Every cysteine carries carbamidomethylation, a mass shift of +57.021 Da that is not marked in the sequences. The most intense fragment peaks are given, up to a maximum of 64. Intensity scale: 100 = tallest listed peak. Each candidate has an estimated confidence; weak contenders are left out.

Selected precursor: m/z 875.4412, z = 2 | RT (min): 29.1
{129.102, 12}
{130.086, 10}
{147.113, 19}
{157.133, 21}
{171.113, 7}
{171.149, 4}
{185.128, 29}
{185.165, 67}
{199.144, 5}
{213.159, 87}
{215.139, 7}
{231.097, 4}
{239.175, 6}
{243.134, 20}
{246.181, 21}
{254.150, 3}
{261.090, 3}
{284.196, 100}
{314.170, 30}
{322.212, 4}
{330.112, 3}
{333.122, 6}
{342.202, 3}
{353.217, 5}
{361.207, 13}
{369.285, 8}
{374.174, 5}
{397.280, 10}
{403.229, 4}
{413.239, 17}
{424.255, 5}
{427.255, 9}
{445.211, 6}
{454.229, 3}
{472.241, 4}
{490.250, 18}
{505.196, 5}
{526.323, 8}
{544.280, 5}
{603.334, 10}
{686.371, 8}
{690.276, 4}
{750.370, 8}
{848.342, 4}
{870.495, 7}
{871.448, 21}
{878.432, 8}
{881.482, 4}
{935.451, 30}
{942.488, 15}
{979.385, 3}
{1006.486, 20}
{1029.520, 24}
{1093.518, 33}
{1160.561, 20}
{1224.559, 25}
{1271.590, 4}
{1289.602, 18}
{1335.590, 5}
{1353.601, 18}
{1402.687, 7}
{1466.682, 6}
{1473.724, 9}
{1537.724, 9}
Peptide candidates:
- IVALEMSAGQM(+15.99)IEDVK, 99%
Modified residues: oxidation on M11
Monoisotopic mass: 1748.8689 Da
Precursor error: -0.6 ppm
Bonds covered: 14 of 15
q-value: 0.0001
Organism: Coprothermobacter proteolyticus
Residues whose order the peaks leave open: I1-V2
Peak annotations: 129.102 = y_1-H2O, 130.086 = y_1-NH3, 147.113 = y_1, 157.133 = AL-CO internal, 171.113 = VA internal, 185.128 = AL internal, 185.165 = a_2, 213.159 = b_2, 215.139 = LE-CO internal, 243.134 = LE internal, 246.181 = y_2, 261.090 = EM internal, 284.196 = b_3, 314.170 = ALE internal, 333.122 = GQM(+15.99) internal, 361.207 = y_3, 369.285 = a_4, 374.174 = LEM internal, 397.280 = b_4, 413.239 = VALE internal, 445.211 = ALEM internal, 472.241 = y_4-H2O, 490.250 = y_4, 505.196 = M(+15.99)IED internal, 526.323 = b_5, 603.334 = y_5, 686.371 = y_6-CH4SO, 750.370 = y_6, 871.448 = y_8-CH4SO, 878.432 = y_7, 935.451 = y_8, 942.488 = y_9-CH4SO, 1006.486 = y_9, 1029.520 = y_10-CH4SO, 1093.518 = y_10, 1160.561 = y_11-CH4SO, 1224.559 = y_11, 1289.602 = y_12-CH4SO, 1335.590 = y_12-H2O, 1353.601 = y_12, 1402.687 = y_13-CH4SO, 1466.682 = y_13, 1473.724 = y_14-CH4SO, 1537.724 = y_14

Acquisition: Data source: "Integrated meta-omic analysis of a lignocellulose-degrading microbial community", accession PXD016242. Conditions of this sample: organism: SEM1b microbial consortium (Ruminiclostridium thermocellum, Coprothermobacter proteolyticus, Methanothermobacter thermautotrophicus and others); material: cells from culture; medium: spruce cellulose medium; time: 13 h. The sample was digested using trypsin. The fragmentation method was HCD, and the measurements were made on Q Exactive.